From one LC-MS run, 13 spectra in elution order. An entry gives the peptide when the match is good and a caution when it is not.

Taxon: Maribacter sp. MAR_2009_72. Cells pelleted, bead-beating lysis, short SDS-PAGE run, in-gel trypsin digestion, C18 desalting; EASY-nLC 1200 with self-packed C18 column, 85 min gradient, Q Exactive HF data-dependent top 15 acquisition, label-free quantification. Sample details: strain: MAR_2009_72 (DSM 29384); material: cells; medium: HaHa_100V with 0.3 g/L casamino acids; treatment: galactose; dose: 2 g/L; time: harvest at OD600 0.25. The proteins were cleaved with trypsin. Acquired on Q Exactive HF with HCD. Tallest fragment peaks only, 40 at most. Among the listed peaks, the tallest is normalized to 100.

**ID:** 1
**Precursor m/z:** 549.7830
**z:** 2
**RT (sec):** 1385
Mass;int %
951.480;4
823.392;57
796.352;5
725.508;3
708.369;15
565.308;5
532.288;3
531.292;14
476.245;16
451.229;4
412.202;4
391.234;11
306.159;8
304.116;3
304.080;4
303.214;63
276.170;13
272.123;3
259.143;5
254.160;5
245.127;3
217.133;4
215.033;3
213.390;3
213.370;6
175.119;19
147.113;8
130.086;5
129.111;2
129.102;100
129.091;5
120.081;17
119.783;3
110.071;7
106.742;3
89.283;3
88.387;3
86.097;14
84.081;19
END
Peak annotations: 175.119 [y1 +R], 303.214 [y2 +K], 565.308 [y4 +FD], 708.369 [y5 +E[+14.0157]], 823.392 [y6 +D], 412.202 [y6^2+], 951.480 [y7 +K], 476.245 [y7^2+], 276.170 [b2 +FK], 796.352 [b6], 259.143 [b2-17], 84.081 [imm(K-17)], 120.081 [imm(F)]
Best candidate: FKDE[+14.0157]FDKR
Confidence in the match: 90%

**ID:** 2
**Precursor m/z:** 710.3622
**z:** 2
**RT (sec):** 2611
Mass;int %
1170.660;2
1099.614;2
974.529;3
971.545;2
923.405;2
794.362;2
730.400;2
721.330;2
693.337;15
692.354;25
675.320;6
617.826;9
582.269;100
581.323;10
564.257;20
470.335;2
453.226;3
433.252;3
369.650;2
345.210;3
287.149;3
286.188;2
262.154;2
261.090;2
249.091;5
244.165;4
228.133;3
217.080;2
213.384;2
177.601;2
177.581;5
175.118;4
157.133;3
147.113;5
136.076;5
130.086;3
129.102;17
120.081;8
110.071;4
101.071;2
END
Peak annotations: 147.113 [y1 +K], 244.165 [y2 +P], 345.210 [y3 +T], 1099.614 [y10], 1170.660 [y11 +A], 249.091 [b2 +M[+15.9949]T], 129.102 [y1-18], 130.086 [y1-17], 101.071 [imm(Q)]
Best candidate: M[+15.9949]TAEQLEAAITPK at M+1
Confidence in the match: 60%

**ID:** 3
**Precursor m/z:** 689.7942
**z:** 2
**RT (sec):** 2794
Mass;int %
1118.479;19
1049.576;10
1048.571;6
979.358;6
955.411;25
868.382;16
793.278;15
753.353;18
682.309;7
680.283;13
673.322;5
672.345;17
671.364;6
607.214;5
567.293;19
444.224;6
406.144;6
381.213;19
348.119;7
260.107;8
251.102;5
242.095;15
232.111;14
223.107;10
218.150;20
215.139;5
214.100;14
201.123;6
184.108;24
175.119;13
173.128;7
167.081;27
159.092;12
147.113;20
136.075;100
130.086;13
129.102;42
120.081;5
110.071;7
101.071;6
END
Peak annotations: 147.113 [y1 +K], 218.150 [y2 +A], 381.213 [y3 +Y], 567.293 [y4 +W], 682.309 [y5 +D], 753.353 [y6 +A], 868.382 [y7 +D], 955.411 [y8 +S], 1118.479 [y9 +Y], 260.107 [b2 +QM], 129.102 [y1-18], 130.086 [y1-17], 201.123 [y2-17], 242.095 [b2-18], 406.144 [b3-17], 607.214 [b5-18], 793.278 [b7-18], 979.358 [b8-18], 101.071 [a1], 232.111 [a2], 680.283 [p-18^2+], 223.107 [int YS-28], 251.102 [int YS], 136.075 [imm(Y)], 159.092 [imm(W)]
Best candidate: QMYSDADWYAK at M+1
Confidence in the match: 99%

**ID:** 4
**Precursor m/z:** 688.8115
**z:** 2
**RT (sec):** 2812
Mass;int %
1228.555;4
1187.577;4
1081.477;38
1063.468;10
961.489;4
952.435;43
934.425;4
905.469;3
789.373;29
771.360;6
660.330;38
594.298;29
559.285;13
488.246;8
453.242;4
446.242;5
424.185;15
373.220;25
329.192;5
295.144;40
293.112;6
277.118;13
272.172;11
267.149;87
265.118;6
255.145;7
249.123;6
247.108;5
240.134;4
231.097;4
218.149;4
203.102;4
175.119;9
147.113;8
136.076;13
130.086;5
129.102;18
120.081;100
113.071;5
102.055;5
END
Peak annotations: 175.119 [y1 +R], 272.172 [y2 +P], 373.220 [y3 +T], 488.246 [y4 +D], 559.285 [y5 +A], 660.330 [y6 +T], 789.373 [y7 +E], 952.435 [y8 +Y], 1081.477 [y9 +E], 1228.555 [y10 +F], 295.144 [b2 +FF], 424.185 [b3 +E], 255.145 [y2-17], 771.360 [y7-18], 934.425 [y8-18], 1063.468 [y9-18], 267.149 [a2], 203.102 [int ET-28], 231.097 [int ET], 249.123 [int FE-28], 265.118 [int EY-28], 277.118 [int FE], 293.112 [int EY], 102.055 [imm(E)], 120.081 [imm(F)], 136.076 [imm(Y)]
Best candidate: FFEYETADTPR at M+1
Confidence in the match: 99%

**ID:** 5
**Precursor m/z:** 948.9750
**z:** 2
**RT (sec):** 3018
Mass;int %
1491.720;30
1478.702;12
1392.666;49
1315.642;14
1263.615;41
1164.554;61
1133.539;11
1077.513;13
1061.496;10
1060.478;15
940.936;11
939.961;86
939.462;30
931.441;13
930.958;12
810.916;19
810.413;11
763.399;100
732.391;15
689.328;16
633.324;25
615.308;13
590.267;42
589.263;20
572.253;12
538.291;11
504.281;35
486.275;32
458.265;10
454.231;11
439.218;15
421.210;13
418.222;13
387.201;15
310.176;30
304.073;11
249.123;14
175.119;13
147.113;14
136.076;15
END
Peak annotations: 147.113 [y1 +K], 310.176 [y2 +Y], 439.218 [y3 +E], 538.291 [y4 +V], 763.399 [y6 +PQ], 1077.513 [y9 +QGE], 1164.554 [y10 +S], 1263.615 [y11 +V], 1392.666 [y12 +E], 1491.720 [y13 +V], 810.413 [y14^2+ +K], 504.281 [b4], 633.324 [b5 +E], 732.391 [b6 +V], 1133.539 [b10], 421.210 [y3-18], 931.441 [y8-18], 387.201 [b3-18], 486.275 [b4-18], 615.308 [b5-18], 249.123 [a2], 939.462 [p-18^2+], 939.961 [p-17^2+], 454.231 [int EPQV], 136.076 [imm(Y)], 810.916 [y14^2+ isotope]
Best candidate: EFKVEVSQGEPQVEYK at M+1
Confidence in the match: 99%

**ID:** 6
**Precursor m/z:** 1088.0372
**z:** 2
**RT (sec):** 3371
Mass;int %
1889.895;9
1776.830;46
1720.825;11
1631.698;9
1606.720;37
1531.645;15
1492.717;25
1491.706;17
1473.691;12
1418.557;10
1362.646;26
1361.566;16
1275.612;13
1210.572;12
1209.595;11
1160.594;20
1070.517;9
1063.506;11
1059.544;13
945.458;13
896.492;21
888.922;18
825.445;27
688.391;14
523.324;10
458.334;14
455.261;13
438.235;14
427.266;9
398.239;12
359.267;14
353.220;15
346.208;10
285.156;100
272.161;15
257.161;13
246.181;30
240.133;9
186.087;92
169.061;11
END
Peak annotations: 246.181 [y2 +VK], 359.267 [y3 +I], 458.334 [y4 +V], 688.391 [y6 +DD], 825.445 [y7 +H], 896.492 [y8 +A], 1059.544 [y9 +Y], 1160.594 [y10 +T], 1275.612 [y11 +D], 1362.646 [y12 +S], 1491.706 [y13 +E], 1606.720 [y14 +D], 1776.830 [y16 +GL], 888.922 [y16^2+], 1889.895 [y17 +L], 945.458 [y17^2+], 186.087 [b2 +AN], 285.156 [b3 +V], 398.239 [b4 +L], 455.261 [b5 +G], 1473.691 [y13-18], 169.061 [b2-17], 438.235 [b5-17], 257.161 [a3], 427.266 [a5], 1492.717 [y13 isotope]
Best candidate: ANVLGLDESDTYAHDDVIVK at M+1
Confidence in the match: 99%

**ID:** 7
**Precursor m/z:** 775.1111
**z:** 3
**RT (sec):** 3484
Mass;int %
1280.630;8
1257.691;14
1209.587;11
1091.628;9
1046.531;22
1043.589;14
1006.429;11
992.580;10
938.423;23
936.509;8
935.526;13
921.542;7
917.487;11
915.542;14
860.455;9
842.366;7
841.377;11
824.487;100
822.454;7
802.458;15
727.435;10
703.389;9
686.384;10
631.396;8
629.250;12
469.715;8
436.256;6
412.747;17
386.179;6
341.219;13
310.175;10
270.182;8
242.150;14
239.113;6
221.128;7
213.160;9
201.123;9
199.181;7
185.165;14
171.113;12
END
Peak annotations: 727.435 [y6], 824.487 [y7 +P], 412.747 [y7^2+], 213.160 [b2 +VL], 341.219 [b3 +Q], 703.389 [b6 +PHQ], 802.458 [b7 +V], 915.542 [b8 +L], 1257.691 [b11 +QVD], 935.526 [y8-17], 185.165 [a2], 242.150 [int LQ], 436.256 [int LQPP]
Best candidate: VLQPHQVLQVDLQPPLQIEK at M+1
Confidence in the match: 90%

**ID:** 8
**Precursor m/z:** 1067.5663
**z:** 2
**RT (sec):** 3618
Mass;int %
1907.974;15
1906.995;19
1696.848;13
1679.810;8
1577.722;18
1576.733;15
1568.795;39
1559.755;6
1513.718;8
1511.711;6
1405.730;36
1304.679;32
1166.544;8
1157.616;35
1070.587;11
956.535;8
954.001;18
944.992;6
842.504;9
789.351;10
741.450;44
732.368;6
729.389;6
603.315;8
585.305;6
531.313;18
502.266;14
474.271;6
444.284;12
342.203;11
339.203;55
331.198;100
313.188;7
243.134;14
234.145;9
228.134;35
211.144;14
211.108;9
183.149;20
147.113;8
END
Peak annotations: 228.134 [b2 +VQ], 729.389 [b6], 211.108 [b2-17]
Best candidate: VQPLQYTFPSSTPLTLPSR at M+2
Confidence in the match: 15%
Next best: VQPLQ[+0.9840]YTFPSSTPLTLPSR at M+1 - 10%; IQHIVDQINQDDSARIIR - 5%

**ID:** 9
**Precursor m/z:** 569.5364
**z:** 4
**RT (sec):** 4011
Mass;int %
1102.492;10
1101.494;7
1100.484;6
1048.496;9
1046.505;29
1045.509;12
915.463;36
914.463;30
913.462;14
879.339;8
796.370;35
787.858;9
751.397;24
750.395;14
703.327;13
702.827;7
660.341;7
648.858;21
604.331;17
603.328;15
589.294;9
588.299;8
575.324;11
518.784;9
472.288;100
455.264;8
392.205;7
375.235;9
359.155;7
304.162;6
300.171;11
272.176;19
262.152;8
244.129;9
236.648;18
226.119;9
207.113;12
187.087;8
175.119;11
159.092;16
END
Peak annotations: 518.784 [y8^2+], 575.324 [y9^2+ +L], 648.858 [y10^2+ +F], 879.339 [b8], 207.113 [a2]
Best candidate: AYKDDNGDVFLFRPLDNFK at M+1
Confidence in the match: 60%

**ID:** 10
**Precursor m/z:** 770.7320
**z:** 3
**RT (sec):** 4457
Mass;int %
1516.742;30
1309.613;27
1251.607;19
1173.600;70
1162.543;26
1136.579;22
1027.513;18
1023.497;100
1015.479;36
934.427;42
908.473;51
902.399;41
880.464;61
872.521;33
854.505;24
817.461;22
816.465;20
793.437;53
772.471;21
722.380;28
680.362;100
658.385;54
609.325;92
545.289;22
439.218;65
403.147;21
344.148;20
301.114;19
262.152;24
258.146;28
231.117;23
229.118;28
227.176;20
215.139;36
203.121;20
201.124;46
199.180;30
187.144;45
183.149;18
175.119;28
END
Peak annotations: 439.218 [y3 +YEK], 609.325 [y5 +GL], 680.362 [y6 +A], 793.437 [y7 +I], 908.473 [y8 +D], 1023.497 [y9 +D], 1136.579 [y10 +L], 1251.607 [y11 +D], 545.289 [b5], 658.385 [b6 +I], 872.521 [b8 +LT], 1173.600 [b11 +ADD], 1516.742 [b14 +LDD], 258.146 [y2-18], 854.505 [b8-18], 187.144 [int LT-28], 199.180 [int IL-28], 201.124 [int LS], 215.139 [int LT], 227.176 [int IL], 229.118 [int DI], 344.148 [int DDL], 403.147 [int TADD]
Best candidate: KLSTDILTADDLDDIAGLYEK at M+1
Confidence in the match: 99%

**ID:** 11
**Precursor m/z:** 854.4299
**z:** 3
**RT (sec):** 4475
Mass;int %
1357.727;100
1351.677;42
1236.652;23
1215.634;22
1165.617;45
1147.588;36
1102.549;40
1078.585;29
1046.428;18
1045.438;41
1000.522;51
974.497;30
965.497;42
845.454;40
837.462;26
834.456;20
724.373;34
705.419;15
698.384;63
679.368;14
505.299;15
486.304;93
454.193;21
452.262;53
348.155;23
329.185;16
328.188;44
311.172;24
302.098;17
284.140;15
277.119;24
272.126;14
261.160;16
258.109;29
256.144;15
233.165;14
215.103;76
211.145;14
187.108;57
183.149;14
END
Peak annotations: 452.262 [y4], 724.373 [y7 +NSA], 837.462 [y8 +I], 1000.522 [y9 +Y], 1147.588 [y10 +F], 1357.727 [y12 +PL], 679.368 [y12^2+], 215.103 [b2 +DV], 328.188 [b3 +I], 187.108 [a2], 272.126 [int VDG], 302.098 [int DGE], 348.155 [int FEA]
Best candidate: DVIFEAVDGEQPLFYINSAPAHK at M+1
Confidence in the match: 90%

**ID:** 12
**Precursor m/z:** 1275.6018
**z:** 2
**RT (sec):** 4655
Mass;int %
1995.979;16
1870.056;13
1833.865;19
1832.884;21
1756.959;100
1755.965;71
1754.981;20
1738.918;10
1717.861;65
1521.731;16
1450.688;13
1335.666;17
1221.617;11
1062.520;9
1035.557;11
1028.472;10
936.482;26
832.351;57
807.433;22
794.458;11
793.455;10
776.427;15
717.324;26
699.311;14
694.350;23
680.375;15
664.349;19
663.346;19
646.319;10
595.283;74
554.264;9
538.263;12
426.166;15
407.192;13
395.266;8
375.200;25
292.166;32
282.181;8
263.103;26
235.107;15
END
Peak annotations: 375.200 [y4], 538.263 [y5 +Y], 595.283 [y6 +G], 694.350 [y7 +V], 807.433 [y8 +L], 936.482 [y9 +E], 1035.557 [y10 +V], 1221.617 [y11 +W], 1335.666 [y12 +N], 1450.688 [y13 +D], 1521.731 [y14 +A], 1717.861 [y16 +PV], 1832.884 [y17 +D], 1995.979 [y18 +Y], 1062.520 [y19^2+ +K], 263.103 [b2 +DF], 426.166 [b3 +Y], 554.264 [b4 +K], 717.324 [b5 +Y], 832.351 [b6 +D], 1028.472 [b8 +PV], 699.311 [b5-18], 235.107 [a2], 292.166 [int YK], 407.192 [int KYD]
Best candidate: DFYKYDPVADNWVELVGYGGNK at M+1
Confidence in the match: 99%

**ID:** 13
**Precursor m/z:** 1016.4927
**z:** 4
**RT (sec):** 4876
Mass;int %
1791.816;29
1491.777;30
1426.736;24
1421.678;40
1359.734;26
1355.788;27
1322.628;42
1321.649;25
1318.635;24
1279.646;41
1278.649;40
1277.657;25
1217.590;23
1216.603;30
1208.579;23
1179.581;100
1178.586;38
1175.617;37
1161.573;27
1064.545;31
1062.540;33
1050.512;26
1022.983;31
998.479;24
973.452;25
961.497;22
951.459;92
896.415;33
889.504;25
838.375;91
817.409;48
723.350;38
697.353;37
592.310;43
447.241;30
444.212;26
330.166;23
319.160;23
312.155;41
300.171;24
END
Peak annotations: 319.160 [y3 +DGK], 1050.512 [y9], 1208.579 [y11 +SA], 1322.628 [y12 +N], 1421.678 [y13 +V], 1062.540 [y20^2+], 300.171 [b2 +IW], 447.241 [b3 +F], 1791.816 [b15-18]
Best candidate: IWFINPNTMTEEGYIETVTNSSIVNSANELEFVDGK at M+1
Confidence in the match: 50%